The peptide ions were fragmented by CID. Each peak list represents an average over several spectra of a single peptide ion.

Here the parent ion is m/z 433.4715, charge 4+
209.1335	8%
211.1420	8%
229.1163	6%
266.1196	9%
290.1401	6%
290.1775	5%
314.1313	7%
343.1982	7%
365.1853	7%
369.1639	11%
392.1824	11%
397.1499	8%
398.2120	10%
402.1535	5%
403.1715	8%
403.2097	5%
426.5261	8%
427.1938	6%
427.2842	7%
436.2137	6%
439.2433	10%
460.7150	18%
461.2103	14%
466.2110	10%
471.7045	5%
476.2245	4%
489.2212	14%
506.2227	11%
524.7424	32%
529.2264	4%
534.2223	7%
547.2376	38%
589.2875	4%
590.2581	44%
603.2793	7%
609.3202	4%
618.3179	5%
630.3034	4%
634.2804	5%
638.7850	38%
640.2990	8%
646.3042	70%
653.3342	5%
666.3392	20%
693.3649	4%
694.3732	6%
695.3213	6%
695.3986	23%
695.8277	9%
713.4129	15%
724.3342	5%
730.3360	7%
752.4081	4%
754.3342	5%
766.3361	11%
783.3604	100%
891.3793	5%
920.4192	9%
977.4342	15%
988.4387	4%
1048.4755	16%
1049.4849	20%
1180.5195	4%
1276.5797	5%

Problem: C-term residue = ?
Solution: R (arginine).

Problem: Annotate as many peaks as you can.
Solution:
290.1401 → y2 +DR
547.2376 → y4 +QE
646.3042 → y5 +V
783.3604 → y6 +H
392.1824 → y6²⁺
920.4192 → y7 +H
460.7150 → y7²⁺
977.4342 → y8 +G
489.2212 → y8²⁺
1048.4755 → y9 +A
524.7424 → y9²⁺
590.2581 → y10²⁺ +M
1276.5797 → y11 +P
638.7850 → y11²⁺
695.3213 → y12²⁺ +L
402.1535 → y3-NH3
529.2264 → y4-H2O
766.3361 → y6-NH3
211.1420 → int(LP)
229.1163 → int(VE)
266.1196 → int(AGH)
365.1853 → int(HVQ)
403.1715 → int(AGHH)
439.2433 → int(VELP)
461.2103 → y7²⁺+i
695.8277 → y12²⁺+i
1049.4849 → y9+i

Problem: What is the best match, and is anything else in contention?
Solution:
1. IVELPMAGHHVQEDR | 99%